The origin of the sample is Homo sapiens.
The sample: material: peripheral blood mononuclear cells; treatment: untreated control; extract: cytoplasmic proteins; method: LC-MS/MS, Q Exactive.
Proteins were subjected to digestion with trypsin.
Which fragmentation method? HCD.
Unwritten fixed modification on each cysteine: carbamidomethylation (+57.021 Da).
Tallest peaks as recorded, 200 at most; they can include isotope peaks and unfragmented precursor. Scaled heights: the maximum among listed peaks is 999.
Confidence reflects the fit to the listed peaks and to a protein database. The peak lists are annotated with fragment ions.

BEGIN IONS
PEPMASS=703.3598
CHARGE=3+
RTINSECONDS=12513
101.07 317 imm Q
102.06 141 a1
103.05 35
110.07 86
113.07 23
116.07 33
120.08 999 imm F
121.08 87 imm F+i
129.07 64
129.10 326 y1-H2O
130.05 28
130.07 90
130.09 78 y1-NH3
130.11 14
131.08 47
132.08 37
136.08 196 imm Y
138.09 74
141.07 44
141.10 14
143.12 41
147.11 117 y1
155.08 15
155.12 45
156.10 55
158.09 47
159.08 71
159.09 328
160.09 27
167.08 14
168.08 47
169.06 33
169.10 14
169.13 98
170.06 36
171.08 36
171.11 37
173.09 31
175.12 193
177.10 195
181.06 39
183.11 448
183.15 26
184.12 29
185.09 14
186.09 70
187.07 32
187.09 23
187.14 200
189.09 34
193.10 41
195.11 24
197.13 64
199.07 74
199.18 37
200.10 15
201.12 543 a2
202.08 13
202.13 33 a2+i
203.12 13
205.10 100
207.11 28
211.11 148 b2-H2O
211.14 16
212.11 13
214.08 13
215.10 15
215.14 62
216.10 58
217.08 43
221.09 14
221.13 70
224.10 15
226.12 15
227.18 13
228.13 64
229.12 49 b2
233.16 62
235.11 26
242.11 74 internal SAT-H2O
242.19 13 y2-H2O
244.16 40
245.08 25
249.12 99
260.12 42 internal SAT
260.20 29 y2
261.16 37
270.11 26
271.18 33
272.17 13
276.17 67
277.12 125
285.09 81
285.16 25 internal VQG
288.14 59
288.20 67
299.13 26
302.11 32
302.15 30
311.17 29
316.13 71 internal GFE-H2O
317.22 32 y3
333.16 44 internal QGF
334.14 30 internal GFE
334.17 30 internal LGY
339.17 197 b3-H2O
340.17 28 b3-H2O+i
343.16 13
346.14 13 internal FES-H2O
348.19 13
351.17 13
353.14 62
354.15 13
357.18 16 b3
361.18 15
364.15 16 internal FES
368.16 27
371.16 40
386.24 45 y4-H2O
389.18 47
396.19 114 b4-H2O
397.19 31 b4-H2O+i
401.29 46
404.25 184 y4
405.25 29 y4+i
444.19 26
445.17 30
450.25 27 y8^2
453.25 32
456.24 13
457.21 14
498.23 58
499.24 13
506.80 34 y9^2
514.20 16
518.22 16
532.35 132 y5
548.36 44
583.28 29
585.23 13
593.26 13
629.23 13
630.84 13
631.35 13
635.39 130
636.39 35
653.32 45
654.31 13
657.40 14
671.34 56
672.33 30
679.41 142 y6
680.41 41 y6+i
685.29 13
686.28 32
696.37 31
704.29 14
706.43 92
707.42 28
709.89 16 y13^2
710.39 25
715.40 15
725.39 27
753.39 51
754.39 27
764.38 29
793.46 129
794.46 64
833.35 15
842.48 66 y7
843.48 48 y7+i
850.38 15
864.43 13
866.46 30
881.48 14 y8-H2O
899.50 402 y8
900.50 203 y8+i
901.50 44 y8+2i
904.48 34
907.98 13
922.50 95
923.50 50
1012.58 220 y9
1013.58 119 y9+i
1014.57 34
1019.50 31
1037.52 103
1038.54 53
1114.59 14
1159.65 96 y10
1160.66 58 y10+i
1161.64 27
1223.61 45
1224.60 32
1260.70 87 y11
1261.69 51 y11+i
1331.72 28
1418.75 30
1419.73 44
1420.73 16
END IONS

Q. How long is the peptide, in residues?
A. 19 residues in total.

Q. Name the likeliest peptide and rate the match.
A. EVQGFESATFLGYFKSGLK [0.99]

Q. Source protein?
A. Gelsolin (GSN, P06396), residues 148 to 166.

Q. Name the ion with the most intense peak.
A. What appears at m/z 120.08 is imm F, namely the immonium ion of phenylalanine.